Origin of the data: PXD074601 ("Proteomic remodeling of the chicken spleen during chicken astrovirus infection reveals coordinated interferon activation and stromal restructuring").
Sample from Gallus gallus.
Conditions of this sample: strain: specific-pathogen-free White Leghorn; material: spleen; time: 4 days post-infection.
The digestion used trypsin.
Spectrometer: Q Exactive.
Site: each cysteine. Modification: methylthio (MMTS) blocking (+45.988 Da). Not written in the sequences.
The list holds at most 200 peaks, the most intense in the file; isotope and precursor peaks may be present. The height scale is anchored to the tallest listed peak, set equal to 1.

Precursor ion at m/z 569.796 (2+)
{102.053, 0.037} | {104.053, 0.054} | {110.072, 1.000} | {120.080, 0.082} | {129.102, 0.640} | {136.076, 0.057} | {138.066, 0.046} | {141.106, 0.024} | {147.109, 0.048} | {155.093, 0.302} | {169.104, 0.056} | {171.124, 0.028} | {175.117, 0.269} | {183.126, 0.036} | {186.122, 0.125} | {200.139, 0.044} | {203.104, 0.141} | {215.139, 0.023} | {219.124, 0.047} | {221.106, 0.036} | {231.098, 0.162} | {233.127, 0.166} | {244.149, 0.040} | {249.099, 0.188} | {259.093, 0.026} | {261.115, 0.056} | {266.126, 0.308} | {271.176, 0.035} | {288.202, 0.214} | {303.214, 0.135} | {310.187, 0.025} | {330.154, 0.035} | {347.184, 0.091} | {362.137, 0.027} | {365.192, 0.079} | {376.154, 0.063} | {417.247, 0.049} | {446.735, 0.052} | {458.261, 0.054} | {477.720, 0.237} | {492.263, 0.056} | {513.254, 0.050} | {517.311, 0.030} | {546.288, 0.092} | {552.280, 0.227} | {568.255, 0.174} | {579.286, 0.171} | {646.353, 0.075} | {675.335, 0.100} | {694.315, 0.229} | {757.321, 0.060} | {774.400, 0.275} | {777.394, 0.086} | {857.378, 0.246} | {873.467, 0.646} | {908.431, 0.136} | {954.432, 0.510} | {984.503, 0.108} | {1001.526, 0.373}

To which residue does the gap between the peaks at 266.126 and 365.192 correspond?
The two peaks differ by 99.066; this matches valine (V), residue mass 99.068.

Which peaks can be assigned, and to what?
175.12  y1
288.20  y2
417.25  y3
546.29  y4
675.34  y5
774.40  y6
873.47  y7
1001.53  y8
266.13  b2
365.19  b3
271.18  y2-NH3
984.50  y8-NH3
492.26  y8-H2O++
249.10  b2-NH3
347.18  b3-H2O
231.10  internal EE-CO
259.09  internal EE
110.07  imm. H

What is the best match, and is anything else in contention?
1. HQVVEEEIR (very high, 99%)

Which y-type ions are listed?
y1, y2, y3, y4, y5, y6, y7 and y8.